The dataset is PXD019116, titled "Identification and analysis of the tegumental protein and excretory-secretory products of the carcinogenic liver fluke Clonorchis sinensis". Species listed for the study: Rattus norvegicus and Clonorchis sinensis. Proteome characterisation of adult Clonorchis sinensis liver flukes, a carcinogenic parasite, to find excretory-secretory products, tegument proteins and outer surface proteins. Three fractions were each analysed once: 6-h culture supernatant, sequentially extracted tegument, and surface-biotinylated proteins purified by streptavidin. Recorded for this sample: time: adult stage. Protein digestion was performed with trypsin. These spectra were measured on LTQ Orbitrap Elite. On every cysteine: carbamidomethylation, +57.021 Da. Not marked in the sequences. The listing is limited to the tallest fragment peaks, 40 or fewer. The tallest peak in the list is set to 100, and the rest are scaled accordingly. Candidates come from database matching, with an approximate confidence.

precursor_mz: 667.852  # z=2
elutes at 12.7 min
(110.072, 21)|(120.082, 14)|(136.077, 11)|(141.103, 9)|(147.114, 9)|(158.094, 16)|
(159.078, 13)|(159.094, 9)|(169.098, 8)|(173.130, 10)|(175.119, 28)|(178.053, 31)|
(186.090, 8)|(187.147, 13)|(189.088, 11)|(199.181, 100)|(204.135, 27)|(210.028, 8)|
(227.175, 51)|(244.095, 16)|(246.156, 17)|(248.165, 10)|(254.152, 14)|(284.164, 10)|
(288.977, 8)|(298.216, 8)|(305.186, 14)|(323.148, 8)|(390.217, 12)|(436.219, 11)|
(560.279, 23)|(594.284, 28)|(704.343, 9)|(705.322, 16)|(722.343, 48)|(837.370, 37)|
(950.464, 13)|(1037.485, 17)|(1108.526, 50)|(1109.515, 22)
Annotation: 199.181 = a(2) | 227.175 = b(2) | 1108.526 = y(11) | 722.343 = y(7) | 837.370 = y(8) | 594.284 = y(6) | 175.119 = y(1) | 1037.485 = y(10) | 158.094 = y(1)-NH3 | 705.322 = y(7)-NH3 | 244.095 = internal DQ | 159.078 = internal AS | 189.088 = internal TS | 436.219 = y(4) | 298.216 = b(3)
Candidate sequences:
- LIASIDQGTSSSR | confident
Modified residues: none
Elemental formula: C54H95N17O22
Matched intensity: 57%
Backbone bonds with an ion: 7 of 12
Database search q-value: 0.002
Precursor neutral mass: 1333.689 Da
Order taken from the database: S4-I5, G8-T9